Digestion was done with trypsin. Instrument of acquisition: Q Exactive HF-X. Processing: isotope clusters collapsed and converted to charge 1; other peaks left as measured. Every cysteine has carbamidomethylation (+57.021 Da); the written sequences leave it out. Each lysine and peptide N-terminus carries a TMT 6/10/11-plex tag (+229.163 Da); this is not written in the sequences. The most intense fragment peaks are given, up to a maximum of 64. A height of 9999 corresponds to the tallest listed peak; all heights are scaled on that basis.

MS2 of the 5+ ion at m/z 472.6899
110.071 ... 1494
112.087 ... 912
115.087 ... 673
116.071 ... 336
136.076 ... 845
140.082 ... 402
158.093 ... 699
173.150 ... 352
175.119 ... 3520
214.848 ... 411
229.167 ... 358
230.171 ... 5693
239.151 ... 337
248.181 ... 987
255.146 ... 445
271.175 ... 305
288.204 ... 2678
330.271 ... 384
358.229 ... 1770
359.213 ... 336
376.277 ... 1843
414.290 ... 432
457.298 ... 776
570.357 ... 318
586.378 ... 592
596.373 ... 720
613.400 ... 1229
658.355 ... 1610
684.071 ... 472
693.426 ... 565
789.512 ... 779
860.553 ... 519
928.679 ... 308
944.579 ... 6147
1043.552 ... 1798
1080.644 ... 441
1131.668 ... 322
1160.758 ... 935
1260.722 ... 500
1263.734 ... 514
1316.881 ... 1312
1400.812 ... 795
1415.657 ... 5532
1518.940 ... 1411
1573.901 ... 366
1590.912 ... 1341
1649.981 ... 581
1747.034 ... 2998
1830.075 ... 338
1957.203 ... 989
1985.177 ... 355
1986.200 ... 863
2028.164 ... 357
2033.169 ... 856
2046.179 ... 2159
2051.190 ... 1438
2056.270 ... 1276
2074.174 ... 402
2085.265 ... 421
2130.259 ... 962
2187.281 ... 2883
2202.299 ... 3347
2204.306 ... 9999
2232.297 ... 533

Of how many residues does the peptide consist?
The peptide is 15 residues long.

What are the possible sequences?
QVRPMSDKVAGKVTR [near certain]

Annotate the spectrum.
175.119 -> y1 +R | 789.512 -> y5 | 860.553 -> y6 +A | 1316.881 -> y8 +KV | 1518.940 -> y10 +SD | 1649.981 -> y11 +M | 1747.034 -> y12 +P | 358.229 -> b1 +Q | 457.298 -> b2 +V | 613.400 -> b3 +R | 1043.552 -> b7 | 1400.812 -> b8 +K | 158.093 -> y1-NH3 | 596.373 -> b3-NH3 | 693.426 -> b4-NH3 | 112.087 -> imm. R-NH3 | 230.171 -> tag ion

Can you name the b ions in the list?
b1, b2, b3, b7 and b8.